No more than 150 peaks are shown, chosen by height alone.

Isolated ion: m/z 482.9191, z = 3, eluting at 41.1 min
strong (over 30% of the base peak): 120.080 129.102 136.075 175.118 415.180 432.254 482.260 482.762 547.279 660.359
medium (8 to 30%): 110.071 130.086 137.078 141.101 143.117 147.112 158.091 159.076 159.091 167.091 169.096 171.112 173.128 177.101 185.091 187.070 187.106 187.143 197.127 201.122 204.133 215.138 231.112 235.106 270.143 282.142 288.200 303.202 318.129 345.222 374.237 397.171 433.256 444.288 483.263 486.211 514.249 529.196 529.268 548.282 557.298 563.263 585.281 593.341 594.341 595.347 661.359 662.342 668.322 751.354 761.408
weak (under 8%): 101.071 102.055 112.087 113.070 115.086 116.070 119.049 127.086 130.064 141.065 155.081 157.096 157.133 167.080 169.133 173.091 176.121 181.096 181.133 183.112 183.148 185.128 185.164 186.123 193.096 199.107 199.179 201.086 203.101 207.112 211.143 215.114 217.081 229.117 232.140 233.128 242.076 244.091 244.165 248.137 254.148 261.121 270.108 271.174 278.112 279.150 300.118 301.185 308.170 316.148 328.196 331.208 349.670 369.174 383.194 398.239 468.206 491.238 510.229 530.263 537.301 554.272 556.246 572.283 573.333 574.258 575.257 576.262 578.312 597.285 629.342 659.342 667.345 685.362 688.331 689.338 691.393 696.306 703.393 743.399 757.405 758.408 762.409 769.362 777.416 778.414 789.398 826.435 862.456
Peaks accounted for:
- 175.118: y1
- 288.200: y2
- 345.222: y3
- 432.254: y4
- 547.279: y5
- 660.359: y6
- 761.408: y7
- 862.456: y8
- 169.096: b2
- 270.143: b3
- 486.211: b5
- 585.281: b6
- 158.091: y1-NH3
- 271.174: y2-NH3
- 328.196: y3-NH3
- 529.268: y5-H2O
- 530.263: y5-NH3
- 743.399: y7-H2O
- 468.206: b5-H2O
- 668.322: b7-H2O
- 769.362: b8-H2O
- 141.101: a2
- 300.118: int TTD-H2O
- 316.148: int TDV
- 318.129: int TTD
- 415.180: int PTTD
- 514.249: int PTTDV
- 112.087: immonium R-NH3
- 176.121: y1 iso1
- 433.256: y4 iso1
- 548.282: y5 iso1
- 661.359: y6 iso1
- 762.409: y7 iso1
Proposed sequence: APTTDVTTLDSGLR, probability 0.99
Chemical formula: C60H103N17O24
Protein: Mitochondrial processing peptidase (PTTT1_LOCUS9758, A0A8J9S0U3)
Organism: Phaeodactylum tricornutum
Precursor neutral mass: 1445.735 Da

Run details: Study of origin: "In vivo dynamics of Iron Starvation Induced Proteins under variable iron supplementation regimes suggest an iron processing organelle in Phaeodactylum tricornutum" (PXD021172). Sample species: Phaeodactylum tricornutum. The sample: material: cells. Enzyme used for proteolysis: trypsin. The instrument in this experiment was Q Exactive Plus.